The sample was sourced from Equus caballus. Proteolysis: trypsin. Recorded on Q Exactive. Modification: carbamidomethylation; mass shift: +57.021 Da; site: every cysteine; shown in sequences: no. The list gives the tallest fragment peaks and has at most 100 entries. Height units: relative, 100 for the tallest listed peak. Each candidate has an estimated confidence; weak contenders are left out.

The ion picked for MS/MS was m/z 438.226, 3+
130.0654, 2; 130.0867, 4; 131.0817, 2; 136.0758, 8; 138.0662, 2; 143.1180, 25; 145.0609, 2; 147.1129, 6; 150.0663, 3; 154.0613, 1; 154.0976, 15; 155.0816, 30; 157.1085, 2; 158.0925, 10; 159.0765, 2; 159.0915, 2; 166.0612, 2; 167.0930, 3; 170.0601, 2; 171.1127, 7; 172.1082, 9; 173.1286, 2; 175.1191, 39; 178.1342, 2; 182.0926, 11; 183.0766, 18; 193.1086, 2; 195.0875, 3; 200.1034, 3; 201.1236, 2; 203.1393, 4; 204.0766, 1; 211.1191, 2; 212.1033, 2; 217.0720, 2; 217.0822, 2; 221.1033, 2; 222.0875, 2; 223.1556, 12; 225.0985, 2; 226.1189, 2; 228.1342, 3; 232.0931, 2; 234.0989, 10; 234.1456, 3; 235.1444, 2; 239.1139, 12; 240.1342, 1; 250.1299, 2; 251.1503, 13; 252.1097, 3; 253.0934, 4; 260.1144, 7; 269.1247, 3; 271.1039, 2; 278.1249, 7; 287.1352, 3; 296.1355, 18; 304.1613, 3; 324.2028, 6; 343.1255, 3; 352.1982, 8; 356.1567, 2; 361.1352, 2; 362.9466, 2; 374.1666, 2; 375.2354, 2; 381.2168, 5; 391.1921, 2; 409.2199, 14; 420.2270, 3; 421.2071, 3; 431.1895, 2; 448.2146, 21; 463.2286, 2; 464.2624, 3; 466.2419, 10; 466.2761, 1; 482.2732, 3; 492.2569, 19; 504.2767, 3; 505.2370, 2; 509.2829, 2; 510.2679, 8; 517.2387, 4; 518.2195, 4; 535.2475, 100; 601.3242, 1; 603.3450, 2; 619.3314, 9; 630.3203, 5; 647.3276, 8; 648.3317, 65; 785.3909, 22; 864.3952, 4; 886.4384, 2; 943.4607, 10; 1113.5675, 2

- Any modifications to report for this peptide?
  Negative.

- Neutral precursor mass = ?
  By the relation M = (m/z − 1.00728) × 3, M is 1311.656 Da.

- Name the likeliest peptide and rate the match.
  QAGLGTHLSGSER (prob. 99%)

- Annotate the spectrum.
  internal GT-CO 131.0817
internal GL-CO 143.1180
internal SG 145.0609
y1-H2O 157.1085
y1-NH3 158.0925
internal GT 159.0765
internal GL 171.1127
a2 172.1082
internal LS-CO 173.1286
y1 175.1191
b2-H2O 182.0926
b2-NH3 183.0766
b2 200.1034
internal LS 201.1236
internal SE 217.0822
internal HL-CO 223.1556
internal GLG 228.1342
internal SGS 232.0931
b3-H2O 239.1139
internal HL 251.1503
internal GTH-H2O 278.1249
y2-NH3 287.1352
internal GTH 296.1355
y2 304.1613
b4-H2O 352.1982
internal SGSE 361.1352
y3-NH3 374.1666
y3 391.1921
b5-H2O 409.2199
y4-NH3 431.1895
y4 448.2146
y9-H2O^2+ 463.2286
b6-H2O 510.2679
y5-H2O 517.2387
y5-NH3 518.2195
y5 535.2475
y6-H2O 630.3203
b7-H2O 647.3276
y6 648.3317
y7 785.3909
y8 886.4384
y9 943.4607
y11 1113.5675